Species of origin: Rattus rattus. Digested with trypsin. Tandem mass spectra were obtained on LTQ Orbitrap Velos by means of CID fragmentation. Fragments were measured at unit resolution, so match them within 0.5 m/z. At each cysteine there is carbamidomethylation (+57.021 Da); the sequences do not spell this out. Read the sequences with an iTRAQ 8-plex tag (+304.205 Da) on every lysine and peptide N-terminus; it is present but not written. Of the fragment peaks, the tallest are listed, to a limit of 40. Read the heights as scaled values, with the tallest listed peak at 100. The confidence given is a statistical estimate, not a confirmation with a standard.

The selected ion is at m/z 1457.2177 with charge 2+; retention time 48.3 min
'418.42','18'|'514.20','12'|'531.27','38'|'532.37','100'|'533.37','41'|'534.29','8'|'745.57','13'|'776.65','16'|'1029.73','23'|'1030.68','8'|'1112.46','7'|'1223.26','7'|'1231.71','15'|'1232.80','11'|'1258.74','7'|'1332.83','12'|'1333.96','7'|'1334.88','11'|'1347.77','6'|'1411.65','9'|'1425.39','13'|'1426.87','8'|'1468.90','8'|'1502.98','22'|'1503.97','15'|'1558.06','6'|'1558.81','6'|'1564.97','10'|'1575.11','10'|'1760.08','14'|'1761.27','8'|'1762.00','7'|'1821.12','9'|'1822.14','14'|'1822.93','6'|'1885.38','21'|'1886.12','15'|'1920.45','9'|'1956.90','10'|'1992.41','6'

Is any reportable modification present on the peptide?
Yes. To report: oxidation on M5.

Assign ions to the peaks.
y4+ = 531.27, y6+ +LT = 745.57, y9+ +ANV = 1029.73, y11+ +SD = 1231.71, y12+ +T = 1332.83, y14+ +GI = 1502.98, y17+ +SVA = 1760.08, b1+ +L = 418.42, b2+ +N = 532.37, b4+ +ED = 776.65, b10+ = 1411.65, b11+ +G = 1468.90, b12-NH3+ = 1564.97, b2+ isotope = 533.37, y9+ isotope = 1030.68, y11+ isotope = 1232.80, y12+ isotope = 1333.96, y14+ isotope = 1503.97, y17+ isotope = 1761.27

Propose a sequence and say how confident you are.
LNEDM(ox)ACSVAGITSDANVLTNELR
Match confidence: 0.99
Next best: none found

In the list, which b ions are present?
b1, b2, b4, b10 and b11.

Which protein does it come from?
Proteasome subunit alpha type-4 (Psma4, P21670, Rattus norvegicus), residues 68 to 91.